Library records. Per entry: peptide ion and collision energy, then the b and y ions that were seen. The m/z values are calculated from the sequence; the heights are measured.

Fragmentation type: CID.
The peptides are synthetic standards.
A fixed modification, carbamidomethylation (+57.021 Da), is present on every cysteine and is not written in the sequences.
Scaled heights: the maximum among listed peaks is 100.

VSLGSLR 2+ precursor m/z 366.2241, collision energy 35
175.1190	12	y1
187.1077	21	b2
216.6319	1	y4++
273.1739	4	y5++
288.2030	10	y2
300.1918	3	b3
316.6899	3	y6++
357.2133	100	b4
375.2350	57	y3
432.2565	4	y4
444.2453	10	b5
545.3406	7	y5
557.3293	2	b6
632.3726	27	y6

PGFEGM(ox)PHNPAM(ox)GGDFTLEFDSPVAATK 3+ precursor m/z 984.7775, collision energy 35
319.1976	5	y3
390.2347	9	y4
431.1925	11	b4
435.1842	3	b8++
468.2453	2	y9++
488.2140	2	b5
489.3031	5	y5
492.2056	3	b9++
540.7320	5	b10++
576.2505	5	b11++
586.3559	14	y6
589.3086	2	y11++
635.2494	14	b6
639.8325	3	y12++
649.7682	5	b12++
673.3879	39	y7
678.2790	3	b13++
706.7897	9	b14++
713.3666	5	y13++
732.3021	18	b7
764.3032	47	b15++
770.8801	5	y14++
788.4149	41	y8
799.3909	6	y15++
827.9016	9	y16++
837.8374	8	b16++
869.3610	18	b8
888.3613	36	b17++
901.4193	12	y17++
935.4833	100	y9
936.9379	77	y18++
944.9033	36	b18++
1009.4246	32	b19++
1042.4857	21	y20++
1064.5259	76	y10
1080.4568	17	b10
1082.9587	11	b20++
1111.0151	9	y21++
1140.4723	41	b21++
1151.4939	29	b11
1159.5415	45	y22++
1177.6100	45	y11
1183.9883	8	b22++
1233.0592	5	y23++
1261.5699	18	y24++
1278.6576	33	y12
1282.0488	11	b24++
1298.5293	12	b12
1317.5674	15	b25++
1326.0913	3	y25++
1353.0859	5	b26++
1355.5507	8	b13
1399.6255	6	y26++
1403.6099	5	b27++
1412.5721	6	b14
1425.7261	20	y13
1428.1362	12	y27++
1527.5991	5	b15
1540.7529	3	y14
1597.7744	5	y15
1654.7959	8	y16

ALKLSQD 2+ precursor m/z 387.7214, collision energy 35
134.0448	15	y1
185.1284	37	b2
262.1034	8	y2
295.6609	2	y5++
313.2234	14	b3
321.2027	10	b6++
349.1354	10	y3
352.2029	1	y6++
426.3075	8	b4
462.2195	24	y4
513.3395	11	b5
590.3144	100	y5
641.3981	31	b6
703.3985	2	y6

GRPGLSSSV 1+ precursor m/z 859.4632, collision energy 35
292.1503	4	y3
311.1826	2	b3
379.1823	4	y4
481.2881	4	b5
568.3202	4	b6
646.3406	100	y7
655.3522	8	b7
742.3842	19	b8
802.4418	2	y8

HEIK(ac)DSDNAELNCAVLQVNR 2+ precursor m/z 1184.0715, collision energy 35
380.1928	5	b3
388.2303	10	y3
516.2889	26	y4
550.2984	19	b4
593.8217	1	y10++
629.3729	70	y5
647.7991	1	b11++
658.3430	1	y11++
665.3253	54	b5
704.8206	2	b12++
728.4413	29	y6
752.3574	8	b6
784.8359	2	b13++
799.4785	21	y7
808.3965	2	y14++
820.3545	2	b14++
851.9125	1	y15++
867.3843	65	b7
869.8887	2	b15++
909.4260	2	y16++
926.4307	2	b16++
959.5091	47	y8
981.4272	21	b8
990.4600	2	b17++
994.4787	3	y17++
1051.0208	6	y18++
1052.4644	40	b9
1073.5520	75	y9
1115.5421	3	y19++
1186.6361	6	y10
1294.5909	45	b11
1315.6787	55	y11
1386.7158	33	y12
1408.6339	26	b12
1500.7588	100	y13
1568.6646	16	b13
1615.7856	18	y14
1639.7017	19	b14
1702.8177	98	y15
1738.7701	57	b15
1817.8446	59	y16
1851.8541	32	b16
1979.9127	16	b17
1987.9502	34	y17

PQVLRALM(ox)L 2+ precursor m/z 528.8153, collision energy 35
226.1186	35	b2
279.1373	14	y2
297.6897	1	b5++
325.1870	16	b3
333.2083	1	b6++
389.7503	7	b7++
392.2214	4	y3
438.2711	4	b4
463.2585	100	y4
480.2890	2	y8++
594.3722	9	b5
619.3596	13	y5
665.4093	7	b6
732.4437	31	y6
778.4934	29	b7
831.5121	62	y7
925.5288	2	b8
959.5707	7	y8

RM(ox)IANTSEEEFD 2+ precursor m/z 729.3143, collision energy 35
281.1132	19	y2
304.1438	1	b2
410.1558	4	y3
417.2278	4	b3
460.2187	1	b8++
488.2650	8	b4
524.7401	10	b9++
539.1984	7	y4
589.2614	70	b10++
602.3079	10	b5
662.7955	100	b11++
668.2410	6	y5
703.3556	14	b6
755.2730	6	y6
790.3876	9	b7
856.3207	7	y7
919.4302	25	b8
970.3636	5	y8
1041.4008	5	y9
1048.4728	21	b9
1154.4847	1	y10
1177.5154	57	b10

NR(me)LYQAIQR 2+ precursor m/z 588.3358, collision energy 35
175.1190	12	y1
285.1670	12	b2
303.1775	9	y2
308.1823	2	y5++
345.1901	3	b5++
380.7086	10	b6++
398.2510	4	b3
416.2616	10	y3
437.2507	2	b7++
487.2987	21	y4
501.2800	2	b8++
531.3143	4	y8++
561.3143	11	b4
615.3573	22	y5
689.3729	18	b5
760.4100	55	b6
778.4206	66	y6
873.4941	73	b7
891.5047	100	y7
1001.5527	68	b8